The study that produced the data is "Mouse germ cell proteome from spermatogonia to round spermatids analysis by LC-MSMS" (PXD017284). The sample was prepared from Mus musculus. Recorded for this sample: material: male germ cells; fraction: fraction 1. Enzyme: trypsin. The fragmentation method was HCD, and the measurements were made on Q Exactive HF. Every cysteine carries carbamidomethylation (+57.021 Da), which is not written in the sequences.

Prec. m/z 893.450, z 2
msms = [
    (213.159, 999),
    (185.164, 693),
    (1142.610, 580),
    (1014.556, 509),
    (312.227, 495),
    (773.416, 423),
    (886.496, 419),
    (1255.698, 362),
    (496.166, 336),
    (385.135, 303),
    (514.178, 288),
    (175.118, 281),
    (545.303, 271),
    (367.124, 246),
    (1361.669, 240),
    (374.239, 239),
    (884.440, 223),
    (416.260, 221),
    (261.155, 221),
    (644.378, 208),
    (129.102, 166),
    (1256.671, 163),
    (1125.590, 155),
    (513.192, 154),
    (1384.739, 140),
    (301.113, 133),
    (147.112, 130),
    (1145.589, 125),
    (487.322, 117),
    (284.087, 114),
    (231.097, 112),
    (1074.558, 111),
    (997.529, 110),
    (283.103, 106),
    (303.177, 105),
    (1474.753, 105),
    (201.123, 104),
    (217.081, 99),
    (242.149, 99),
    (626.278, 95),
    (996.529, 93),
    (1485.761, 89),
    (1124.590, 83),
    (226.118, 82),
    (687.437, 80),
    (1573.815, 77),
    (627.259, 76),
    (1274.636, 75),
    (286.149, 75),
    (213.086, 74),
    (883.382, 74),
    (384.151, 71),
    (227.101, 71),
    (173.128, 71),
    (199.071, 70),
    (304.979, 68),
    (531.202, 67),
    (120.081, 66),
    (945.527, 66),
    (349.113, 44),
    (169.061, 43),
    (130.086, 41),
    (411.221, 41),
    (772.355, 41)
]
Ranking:
#1 QGDTELQQLEVELQR	0.99
Modified residues: none
Elemental formula: C74H124N22O29
Monoisotopic mass: 1784.8905 Da
Matched intensity: 50%
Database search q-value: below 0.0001
Protein match: Kinetochore protein Spc24 (Spc24, Q9D083)
Taxon: Mus musculus
What each peak is: 169.061: b2-17 | 175.118: y1 | 199.071: DT-18 internal | 213.086: TE-18 internal | 217.081: DT internal | 231.097: TE internal | 242.149: LQ internal | 283.103: b3-18 | 284.087: b3-17 | 286.149: y2-17 | 301.113: b3 | 303.177: y2 | 384.151: b4-18 | 385.135: b4-17 | 416.260: y3 | 513.192: b5-18 | 514.178: b5-17 | 531.202: b5 | 545.303: y4 | 626.278: b6-18 | 627.259: b6-17 | 773.416: y6 | 883.382: b8-17 | 884.440: precursor-18^2 | 886.496: y7 | 997.529: y8-17 | 1014.556: y8 | 1125.590: y9-17 | 1142.610: y9 | 1255.698: y10 | 1384.739: y11
Likely interfering peptide: VIVLSEAEEESLILNK, 2+, precursor 893.49. Ions: 147.112: y1 | 213.159: b2 | 261.155: y2 | 312.227: b3 | 374.239: y3 | 487.322: y4 | 687.437: y6 | 945.527: y8 | 1074.558: y9 | 1274.636: y11 | 1361.669: y12 | 1474.753: y13